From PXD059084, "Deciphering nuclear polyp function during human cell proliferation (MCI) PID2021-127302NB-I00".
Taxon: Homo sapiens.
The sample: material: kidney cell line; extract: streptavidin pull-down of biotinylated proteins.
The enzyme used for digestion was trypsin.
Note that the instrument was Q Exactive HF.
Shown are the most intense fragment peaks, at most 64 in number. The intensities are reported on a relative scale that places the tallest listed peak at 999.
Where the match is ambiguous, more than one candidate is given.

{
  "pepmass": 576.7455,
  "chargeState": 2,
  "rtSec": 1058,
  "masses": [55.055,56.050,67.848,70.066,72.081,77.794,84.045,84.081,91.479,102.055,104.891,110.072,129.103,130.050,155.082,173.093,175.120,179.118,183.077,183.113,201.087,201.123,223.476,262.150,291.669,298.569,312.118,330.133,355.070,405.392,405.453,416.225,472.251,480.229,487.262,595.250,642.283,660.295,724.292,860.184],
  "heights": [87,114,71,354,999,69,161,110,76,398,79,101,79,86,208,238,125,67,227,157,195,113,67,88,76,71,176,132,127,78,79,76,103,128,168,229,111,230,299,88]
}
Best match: EAEVEDM[+15.9949]ASR - near certain, 99%
Theoretical neutral mass: 1151.4765 Da
Precursor error: -0.0 ppm
Matched intensity: 57%
Organism: Homo sapiens
Order not shown by the fragments: E1-A2, M7-A8
Marked peaks: 72.081 is Imm-V, 84.045 is Imm-E-18, 102.055 is a1, 173.093 is a2, 175.120 is y1, 183.077 is b2-18, 201.087 is b2, 262.150 is y2, 312.118 is b3-18, 330.133 is b3, 416.225 is y4-64, 480.229 is y4, 595.250 is y5, 660.295 is y6-64, 724.292 is y6